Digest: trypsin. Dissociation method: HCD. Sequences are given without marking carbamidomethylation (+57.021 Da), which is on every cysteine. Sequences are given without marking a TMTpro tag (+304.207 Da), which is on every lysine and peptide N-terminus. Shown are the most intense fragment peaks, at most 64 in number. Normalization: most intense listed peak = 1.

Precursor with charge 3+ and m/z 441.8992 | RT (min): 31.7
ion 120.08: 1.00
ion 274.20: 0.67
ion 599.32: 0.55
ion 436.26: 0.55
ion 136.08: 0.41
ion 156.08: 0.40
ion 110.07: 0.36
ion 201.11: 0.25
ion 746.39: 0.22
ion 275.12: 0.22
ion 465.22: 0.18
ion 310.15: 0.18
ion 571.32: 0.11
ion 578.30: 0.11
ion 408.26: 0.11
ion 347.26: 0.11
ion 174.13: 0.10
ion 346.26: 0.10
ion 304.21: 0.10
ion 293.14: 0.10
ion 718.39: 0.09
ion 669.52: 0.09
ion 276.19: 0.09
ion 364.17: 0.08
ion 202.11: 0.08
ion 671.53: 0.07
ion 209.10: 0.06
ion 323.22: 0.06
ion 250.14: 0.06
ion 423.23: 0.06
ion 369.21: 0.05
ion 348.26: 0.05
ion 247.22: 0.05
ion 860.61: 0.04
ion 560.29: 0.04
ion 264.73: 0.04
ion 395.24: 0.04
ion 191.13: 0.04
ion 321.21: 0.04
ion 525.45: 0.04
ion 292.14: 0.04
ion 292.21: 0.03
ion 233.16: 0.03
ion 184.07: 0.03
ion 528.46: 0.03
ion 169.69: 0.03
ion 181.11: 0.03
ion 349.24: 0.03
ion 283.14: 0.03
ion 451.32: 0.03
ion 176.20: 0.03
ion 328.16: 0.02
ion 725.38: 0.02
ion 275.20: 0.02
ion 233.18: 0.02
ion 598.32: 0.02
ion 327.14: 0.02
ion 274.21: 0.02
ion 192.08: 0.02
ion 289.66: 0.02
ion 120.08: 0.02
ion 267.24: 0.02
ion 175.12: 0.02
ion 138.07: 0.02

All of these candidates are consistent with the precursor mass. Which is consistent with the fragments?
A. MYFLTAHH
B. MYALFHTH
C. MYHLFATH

A (MYFLTAHH). Matched b and y ions per candidate: 10 for A, 4 for B and 5 for C.

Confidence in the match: 0.99
Identified fragments: y1 (156.08); y2 (293.14); y3 (364.17); y4 (465.22); y5 (578.30); y5^2+ (289.66); y6 (725.38); b1 (436.26); b2 (599.32); b3 (746.39); y1-H2O (138.07); y2-H2O (275.12); y5-H2O (560.29); a1 (408.26); a2 (571.32); a3 (718.39); int AH-CO (181.11); int AH (209.10); int TAH-H2O (292.14); int TAH (310.15); int LTAH (423.23); immonium H (110.07); immonium F (120.08); immonium Y (136.08)